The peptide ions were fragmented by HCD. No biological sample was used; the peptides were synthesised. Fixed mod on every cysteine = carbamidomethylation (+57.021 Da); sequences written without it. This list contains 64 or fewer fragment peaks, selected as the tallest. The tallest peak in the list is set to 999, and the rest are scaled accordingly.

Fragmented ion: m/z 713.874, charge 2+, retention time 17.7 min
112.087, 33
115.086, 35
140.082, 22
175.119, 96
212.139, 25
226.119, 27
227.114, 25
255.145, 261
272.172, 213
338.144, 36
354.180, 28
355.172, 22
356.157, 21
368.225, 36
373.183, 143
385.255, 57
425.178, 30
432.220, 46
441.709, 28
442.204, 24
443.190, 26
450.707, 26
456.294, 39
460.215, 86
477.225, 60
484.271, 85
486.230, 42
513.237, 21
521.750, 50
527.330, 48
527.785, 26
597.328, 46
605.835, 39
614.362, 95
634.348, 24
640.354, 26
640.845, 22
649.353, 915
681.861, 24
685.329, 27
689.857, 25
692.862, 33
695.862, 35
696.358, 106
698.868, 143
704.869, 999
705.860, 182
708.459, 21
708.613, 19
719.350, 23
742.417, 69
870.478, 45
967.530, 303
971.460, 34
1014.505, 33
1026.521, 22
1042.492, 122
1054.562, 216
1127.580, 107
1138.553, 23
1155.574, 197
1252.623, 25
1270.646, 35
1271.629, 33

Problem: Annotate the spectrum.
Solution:
Imm-R-NH3: 112.087
y1: 175.119
int PQ: 226.119
y2-NH3: 255.145
y2: 272.172
int PQQ: 354.180
b3-H2O: 355.172
b3-NH3: 356.157
y3-NH3: 368.225
b3: 373.183
y3: 385.255
a4: 432.220
b8-H2O++: 441.709
b4-H2O: 442.204
b4-NH3: 443.190
b8++: 450.707
y4: 456.294
b4: 460.215
b9-H2O++: 477.225
y9++: 484.271
b9++: 486.230
b10-NH3++: 513.237
b10++: 521.750
y5: 527.330
y10++: 527.785
y11++: 605.835
y6: 614.362
y12++: 649.353
b6: 685.329
parent-H2O++: 704.869
y7: 742.417
y8: 870.478
y9: 967.530
b9: 971.460
b10: 1042.492
y10: 1054.562
a11: 1127.580
b11-NH3: 1138.553
b11: 1155.574
b12: 1252.623

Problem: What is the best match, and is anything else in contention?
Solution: ESRSPQQSAALPR
Chance of being right: 99%

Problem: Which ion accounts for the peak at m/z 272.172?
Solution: The peak at m/z 272.172 comes from y2, that is, the last 2 residues (PR), charge 1+.